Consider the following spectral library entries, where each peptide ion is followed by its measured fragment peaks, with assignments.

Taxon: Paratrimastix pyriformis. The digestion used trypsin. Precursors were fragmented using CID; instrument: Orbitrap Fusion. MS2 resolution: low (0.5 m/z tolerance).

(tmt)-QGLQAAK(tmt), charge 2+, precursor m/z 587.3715
- 816.4 ... 100 y6
- 578.6 ... 85 p-H2O++
- 1015.5 ... 73
- 1016.6 ... 64
- 1019.6 ... 58
- 518.3 ... 53 y3
- 358.2 ... 49 b1
- 656.3 ... 48 b4
- 646.3 ... 46 y4
- 528.3 ... 45 b3
- 447.3 ... 41 y2
- 376.3 ... 38 y1
- 798.5 ... 34 b6
- 727.4 ... 31 b5
- 230.3 ... 30
- 944.6 ... 28
- 415.3 ... 26 b2
- 1018.4 ... 24
- 330.2 ... 20 a1
- 759.4 ... 19 y5
- 500.3 ... 17 a3 or y3-H2O
- 628.2 ... 14
- 629.2 ... 12
- 998.6 ... 9
- 817.7 ... 8
- 927.5 ... 7
- 579.6 ... 7
- 566.1 ... 7
- 508.5 ... 6
- 247.3 ... 6
- 555.1 ... 6
- 529.2 ... 5 b3 isotope
- 699.3 ... 4
- 1001.5 ... 4
- 519.3 ... 4 y3 isotope
- 770.4 ... 4 a6
- 564.1 ... 4
- 176.2 ... 4
- 510.2 ... 3
- 647.3 ... 3 y4 isotope
- 999.5 ... 3
- 229.5 ... 3
- 545.4 ... 3
- 248.2 ... 3
- 581.4 ... 3
- 565.0 ... 3
- 188.2 ... 3
- 575.5 ... 3
- 754.7 ... 3
- 448.3 ... 3 y2 isotope
- 657.4 ... 2 b4 isotope
- 359.3 ... 2
- 926.4 ... 2
- 815.4 ... 2
- 570.2 ... 2
- 1002.5 ... 2
- 569.1 ... 2
- 719.3 ... 2
- 377.4 ... 2 y1 isotope
- 980.5 ... 2
- 331.5 ... 2
- 669.9 ... 2
- 645.5 ... 2
- 571.8 ... 2
Certainty: 0.99